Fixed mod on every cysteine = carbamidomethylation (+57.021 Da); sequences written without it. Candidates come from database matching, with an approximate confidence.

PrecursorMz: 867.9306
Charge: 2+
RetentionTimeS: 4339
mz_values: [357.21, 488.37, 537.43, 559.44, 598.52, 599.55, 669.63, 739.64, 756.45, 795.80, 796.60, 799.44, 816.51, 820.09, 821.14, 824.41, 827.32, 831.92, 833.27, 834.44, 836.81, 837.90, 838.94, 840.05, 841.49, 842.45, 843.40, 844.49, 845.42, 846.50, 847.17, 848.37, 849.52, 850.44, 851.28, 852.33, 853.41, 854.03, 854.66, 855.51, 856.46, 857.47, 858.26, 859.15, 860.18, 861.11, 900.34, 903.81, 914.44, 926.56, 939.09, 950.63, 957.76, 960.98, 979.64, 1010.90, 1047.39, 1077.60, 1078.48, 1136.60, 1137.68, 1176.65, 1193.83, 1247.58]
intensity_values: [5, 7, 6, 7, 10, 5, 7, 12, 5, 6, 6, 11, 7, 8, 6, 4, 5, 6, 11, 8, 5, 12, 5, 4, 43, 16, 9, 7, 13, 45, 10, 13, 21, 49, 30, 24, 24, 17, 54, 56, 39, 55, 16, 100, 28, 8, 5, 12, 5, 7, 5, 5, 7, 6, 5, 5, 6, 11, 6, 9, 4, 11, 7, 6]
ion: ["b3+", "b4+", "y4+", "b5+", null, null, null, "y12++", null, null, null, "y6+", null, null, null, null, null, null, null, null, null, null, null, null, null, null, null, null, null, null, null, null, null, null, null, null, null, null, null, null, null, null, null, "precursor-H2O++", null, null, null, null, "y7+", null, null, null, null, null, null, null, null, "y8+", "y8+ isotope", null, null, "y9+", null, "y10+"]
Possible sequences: {"(+43.01)-TLVMAVYDFDRFSK": "likely"}
Observed mass: 1733.847 Da

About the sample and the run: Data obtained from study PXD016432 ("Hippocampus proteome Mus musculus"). The specimen is from Mus musculus. The protease used was trypsin. Precursors were fragmented using CID; instrument: Orbitrap Fusion ETD. Fragment masses are of low resolution, good to about 0.5 m/z.